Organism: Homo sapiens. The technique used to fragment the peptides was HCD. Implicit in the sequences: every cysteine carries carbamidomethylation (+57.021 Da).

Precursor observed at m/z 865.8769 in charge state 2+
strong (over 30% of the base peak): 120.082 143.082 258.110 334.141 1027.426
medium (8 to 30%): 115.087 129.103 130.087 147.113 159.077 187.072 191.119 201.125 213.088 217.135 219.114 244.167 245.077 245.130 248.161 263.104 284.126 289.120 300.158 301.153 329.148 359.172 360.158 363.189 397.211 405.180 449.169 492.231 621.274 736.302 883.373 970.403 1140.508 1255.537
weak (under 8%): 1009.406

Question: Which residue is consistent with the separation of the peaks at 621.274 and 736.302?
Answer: They sit 115.028 apart, and that matches aspartate (D) (residue mass 115.027).

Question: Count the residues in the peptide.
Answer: 16 residues long.

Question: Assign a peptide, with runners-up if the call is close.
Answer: AADAFDIGSFDEEDTK, almost certain

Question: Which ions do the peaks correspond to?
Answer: {"115.087": "a2", "120.082": "Imm-F", "129.103": "y1-H2O", "130.087": "y1-NH3", "143.082": "b2", "147.113": "y1", "159.077": "internal-AD-CO", "187.072": "internal-AD", "191.119": "internal-AF-CO", "219.114": "internal-AF", "245.077": "internal-DE", "248.161": "y2", "258.110": "b3", "263.104": "internal-FD", "301.153": "a4", "329.148": "b4", "334.141": "internal-DAF", "363.189": "y3", "405.180": "internal-ADAF", "449.169": "internal-DAFD", "492.231": "y4", "621.274": "y5", "736.302": "y6", "883.373": "y7", "970.403": "y8", "1009.406": "y9-H2O", "1027.426": "y9", "1140.508": "y10", "1255.537": "y11"}